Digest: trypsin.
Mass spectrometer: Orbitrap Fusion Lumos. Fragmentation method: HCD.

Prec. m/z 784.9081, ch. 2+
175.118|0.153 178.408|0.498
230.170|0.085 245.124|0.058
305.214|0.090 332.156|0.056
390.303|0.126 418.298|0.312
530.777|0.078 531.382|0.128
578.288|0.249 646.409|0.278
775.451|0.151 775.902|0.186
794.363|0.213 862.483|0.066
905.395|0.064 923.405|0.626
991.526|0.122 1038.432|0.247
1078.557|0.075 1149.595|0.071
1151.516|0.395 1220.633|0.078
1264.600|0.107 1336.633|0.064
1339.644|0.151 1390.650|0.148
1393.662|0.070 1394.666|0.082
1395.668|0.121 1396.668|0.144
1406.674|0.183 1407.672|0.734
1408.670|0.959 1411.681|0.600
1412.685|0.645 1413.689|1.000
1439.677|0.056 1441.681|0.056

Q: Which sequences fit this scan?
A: (+304.21)-LLDESESAASSR [secure, 99%]

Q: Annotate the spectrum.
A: y1 175.118; y2-NH3 245.124; intact tag 305.214; y3-NH3 332.156; a1 390.303; b1 418.298; b2 531.382; y6 578.288; b3 646.409; b4 775.451; prec-H2O 2+ 775.902; y8 794.363; b5 862.483; y9-H2O 905.395; y9 923.405; b6 991.526; y10 1038.432; b7 1078.557; b8 1149.595; y11 1151.516; b9 1220.633

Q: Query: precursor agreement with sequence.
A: The error is +0.1 ppm relative to the theoretical m/z of 784.9080.

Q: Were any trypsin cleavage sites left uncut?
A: Zero missed sites.

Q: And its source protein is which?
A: Mesoderm induction early response protein 1 (MIER1, Q8N108), residues 363 to 374.

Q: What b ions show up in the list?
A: b1, b2, b3, b4, b5, b6, b7, b8 and b9.